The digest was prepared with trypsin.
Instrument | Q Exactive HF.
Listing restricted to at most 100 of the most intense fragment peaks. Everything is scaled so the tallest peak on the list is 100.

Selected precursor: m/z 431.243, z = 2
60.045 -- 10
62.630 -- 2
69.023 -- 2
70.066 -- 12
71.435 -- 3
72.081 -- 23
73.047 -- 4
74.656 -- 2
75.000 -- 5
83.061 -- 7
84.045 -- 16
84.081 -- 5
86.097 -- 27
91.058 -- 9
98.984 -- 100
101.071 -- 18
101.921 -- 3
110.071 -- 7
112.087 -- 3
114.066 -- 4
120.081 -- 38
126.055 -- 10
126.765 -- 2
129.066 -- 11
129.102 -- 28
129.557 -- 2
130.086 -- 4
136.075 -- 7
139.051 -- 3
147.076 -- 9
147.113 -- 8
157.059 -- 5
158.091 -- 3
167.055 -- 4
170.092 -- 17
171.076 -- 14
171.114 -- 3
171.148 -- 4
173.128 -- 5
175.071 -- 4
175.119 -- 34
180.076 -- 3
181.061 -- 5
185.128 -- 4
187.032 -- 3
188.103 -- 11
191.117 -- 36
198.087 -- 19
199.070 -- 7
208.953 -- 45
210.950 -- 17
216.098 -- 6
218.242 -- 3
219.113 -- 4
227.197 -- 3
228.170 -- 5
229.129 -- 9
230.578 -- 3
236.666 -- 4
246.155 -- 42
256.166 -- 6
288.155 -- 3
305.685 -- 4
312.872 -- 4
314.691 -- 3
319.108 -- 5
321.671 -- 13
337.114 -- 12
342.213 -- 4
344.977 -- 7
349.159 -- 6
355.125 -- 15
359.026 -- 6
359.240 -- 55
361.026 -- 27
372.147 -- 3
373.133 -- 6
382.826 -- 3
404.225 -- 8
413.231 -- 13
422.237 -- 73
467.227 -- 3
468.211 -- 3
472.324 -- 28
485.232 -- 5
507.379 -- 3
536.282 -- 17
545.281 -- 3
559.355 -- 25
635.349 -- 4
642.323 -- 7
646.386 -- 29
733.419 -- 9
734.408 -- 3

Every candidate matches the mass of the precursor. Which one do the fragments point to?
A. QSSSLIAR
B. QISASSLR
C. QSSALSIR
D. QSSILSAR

A, that is, QSSSLIAR. Match counts for b and y ions: 9 for A, 2 for B, 5 for C and 6 for D.

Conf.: 99%
Fragment assignments: [(422.24, "precursor-H2O^2+"), (359.24, "y_3"), (246.16, "y_2"), (175.12, "y_1"), (646.39, "y_6"), (472.32, "y_4"), (86.10, "imm(L/I)"), (559.36, "y_5"), (198.09, "b_2-H2O"), (101.07, "a_1"), (84.05, "imm(Q-NH3)"), (188.10, "a_2"), (60.05, "imm(S)"), (229.13, "y_2-NH3"), (733.42, "y_7"), (199.07, "b_2-NH3"), (373.13, "b_4-NH3"), (216.10, "b_2"), (485.23, "b_5-H2O"), (342.21, "y_3-NH3"), (236.67, "y_4^2+"), (288.16, "internal SSL"), (372.15, "b_4-H2O"), (158.09, "y_1-NH3"), (112.09, "imm(R-NH3)"), (314.69, "y_6-H2O^2+")]